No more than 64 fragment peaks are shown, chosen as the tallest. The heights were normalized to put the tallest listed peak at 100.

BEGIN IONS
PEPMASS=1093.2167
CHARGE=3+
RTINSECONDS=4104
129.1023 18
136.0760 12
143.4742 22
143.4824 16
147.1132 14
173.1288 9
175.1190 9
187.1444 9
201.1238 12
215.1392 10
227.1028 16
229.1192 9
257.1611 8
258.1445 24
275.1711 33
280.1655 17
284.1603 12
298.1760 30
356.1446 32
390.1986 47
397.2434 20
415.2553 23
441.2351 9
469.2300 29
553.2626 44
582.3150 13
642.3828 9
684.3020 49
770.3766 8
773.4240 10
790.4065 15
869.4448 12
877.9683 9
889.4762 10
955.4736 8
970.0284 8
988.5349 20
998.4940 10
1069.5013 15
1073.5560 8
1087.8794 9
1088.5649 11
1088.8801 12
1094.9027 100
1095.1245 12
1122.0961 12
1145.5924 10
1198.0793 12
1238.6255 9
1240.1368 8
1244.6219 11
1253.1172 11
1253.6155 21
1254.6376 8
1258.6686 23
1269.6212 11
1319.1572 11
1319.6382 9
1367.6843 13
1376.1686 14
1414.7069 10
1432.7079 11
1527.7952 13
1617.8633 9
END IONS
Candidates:
1. MKPGC[+47.9847]EQFAVAADIALGGVLGNVVVSTQDIAR [0.30]
2. something unlisted [0.70]
Precursor neutral mass: 3276.628 Da
What each peak is: 1258.6686 (y12); 988.5349 (y9); 790.4065 (y7); 1244.6219 (b25 2+); 1432.7079 (y28 2+); 889.4762 (y8); 229.1192 (y4-NH3 2+); 175.1190 (y1)

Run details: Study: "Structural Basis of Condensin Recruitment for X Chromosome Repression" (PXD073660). Species of origin: Caenorhabditis elegans. The sample: treatment: BS3 cross-linking; dose: 0.5 mM BS3; extract: in-gel trypsin digest of cross-linked bands. Protein digestion was performed with trypsin. Instrument: Orbitrap Ascend.